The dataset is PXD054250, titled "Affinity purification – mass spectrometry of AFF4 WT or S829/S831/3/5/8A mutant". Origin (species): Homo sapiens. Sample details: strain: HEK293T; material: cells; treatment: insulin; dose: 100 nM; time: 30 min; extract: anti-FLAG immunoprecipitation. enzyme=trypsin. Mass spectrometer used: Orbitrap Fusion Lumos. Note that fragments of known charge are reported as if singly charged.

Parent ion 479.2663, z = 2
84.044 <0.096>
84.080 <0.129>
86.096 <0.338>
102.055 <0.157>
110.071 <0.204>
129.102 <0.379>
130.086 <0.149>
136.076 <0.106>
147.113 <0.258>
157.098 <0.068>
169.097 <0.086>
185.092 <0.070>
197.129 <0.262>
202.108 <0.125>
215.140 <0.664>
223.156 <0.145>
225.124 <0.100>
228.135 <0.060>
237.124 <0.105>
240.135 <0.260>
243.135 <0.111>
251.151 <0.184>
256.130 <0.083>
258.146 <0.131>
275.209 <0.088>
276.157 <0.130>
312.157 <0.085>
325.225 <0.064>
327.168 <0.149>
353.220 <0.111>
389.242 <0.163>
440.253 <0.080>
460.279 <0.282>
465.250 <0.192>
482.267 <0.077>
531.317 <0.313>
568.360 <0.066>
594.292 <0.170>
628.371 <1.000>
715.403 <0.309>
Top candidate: ELSPAALEK
Posterior probability: 0.99
Formula: C42H72N10O15
Cleavages seen: 7 of 8
From protein: Surfeit locus protein 6 (SURF6, O75683)
Residues: 136-144
Residues whose order the peaks leave open: E1-L2
Annotated peaks: immonium E-H2O = 84.044, immonium K-NH3 = 84.080, immonium L/I = 86.096, a1 = 102.055, y1-H2O = 129.102, y1-NH3 = 130.086, y1 = 147.113, internal SP-CO = 157.098, internal PA = 169.097, internal SP = 185.092, a2 = 215.140, b2-H2O = 225.124, internal PAA = 240.135, b2 = 243.135, internal SPA = 256.130, y2-H2O = 258.146, y2 = 276.157, b3-H2O = 312.157, internal SPAA = 327.168, internal PAAL = 353.220, y3 = 389.242, y4 = 460.279, internal PAALE = 482.267, y5 = 531.317, y6 = 628.371, y7 = 715.403